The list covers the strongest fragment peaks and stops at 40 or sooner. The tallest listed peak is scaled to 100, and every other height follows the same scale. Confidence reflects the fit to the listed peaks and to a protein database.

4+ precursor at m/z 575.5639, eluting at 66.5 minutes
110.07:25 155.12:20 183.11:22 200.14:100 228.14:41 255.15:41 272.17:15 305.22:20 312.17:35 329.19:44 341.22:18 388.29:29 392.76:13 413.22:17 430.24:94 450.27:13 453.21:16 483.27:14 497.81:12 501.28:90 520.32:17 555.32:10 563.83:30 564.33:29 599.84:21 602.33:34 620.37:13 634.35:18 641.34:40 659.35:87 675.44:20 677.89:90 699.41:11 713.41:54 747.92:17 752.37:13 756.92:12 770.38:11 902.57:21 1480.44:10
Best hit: NILEK[+304.2071]HSLDASQGTATGPR
Assignment confidence: 0.99
Mods: a TMTpro tag on K5 | Calculated monoisotopic mass: 2298.2253 Da | Matched intensity: 84% | Bond coverage: 15 of 18 | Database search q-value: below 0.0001 | From protein: Pyruvate dehydrogenase protein X component, mitochondrial (Pdhx, Q8BKZ9) | Protein positions: 190-208 | Protein's organism: Mus musculus | Neutral mass: 2298.226 Da | Order not shown by the fragments: N1-I2, E4-K5, P18-R19
Ion assignments:
110.07 25 imm H
155.12 20 unknown
183.11 22 unknown
200.14 100 a(2)
228.14 41 b(2)
255.15 41 y(2)-NH3
272.17 15 y(2)
305.22 20 cleaved tag
312.17 35 y(3)-NH3
329.19 44 y(3)
341.22 18 b(3)
388.29 29 unknown
392.76 13 unknown
413.22 17 y(4)-NH3
430.24 94 y(4)
450.27 13 unknown
453.21 16 HSLD internal
483.27 14 y(5)-H2O
497.81 12 unknown
501.28 90 y(5)
520.32 17 b(6) 2+
555.32 10 b(7)-NH3 2+
563.83 30 b(7) 2+
564.33 29 unknown
599.84 21 unknown
602.33 34 y(6)
620.37 13 b(8) 2+
634.35 18 unknown
641.34 40 y(7)-H2O
659.35 87 y(7)
675.44 20 LEK[+304.2071] internal
677.89 90 b(9) 2+
699.41 11 EK[+304.2071]H internal
713.41 54 b(10) 2+
747.92 17 b(11)-H2O 2+
752.37 13 unknown
756.92 12 b(11) 2+
770.38 11 y(8)-NH3
902.57 21 b(5)
1480.44 10 unknown

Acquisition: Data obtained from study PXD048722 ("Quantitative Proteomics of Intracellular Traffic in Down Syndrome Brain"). The specimen is from Mus musculus. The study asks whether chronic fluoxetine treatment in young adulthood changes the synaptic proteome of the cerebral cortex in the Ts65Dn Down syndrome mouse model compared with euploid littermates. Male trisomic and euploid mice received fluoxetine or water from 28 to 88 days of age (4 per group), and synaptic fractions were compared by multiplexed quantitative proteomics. Cortex synaptic (Triton-insoluble) fraction; urea/thiourea extraction, barocycler trypsin digestion, TMTpro 16plex labelling, high-pH reversed-phase fractionation with concatenation; nanoLC C18 on Orbitrap Eclipse with FAIMS (CV -45/-60/-75), HCD MS2. The sample: strain: Ts65Dn x B6C3F1 offspring; material: cerebral cortex synaptic fraction; extract: Triton-insoluble synaptic fraction. Cleavage enzyme: trypsin.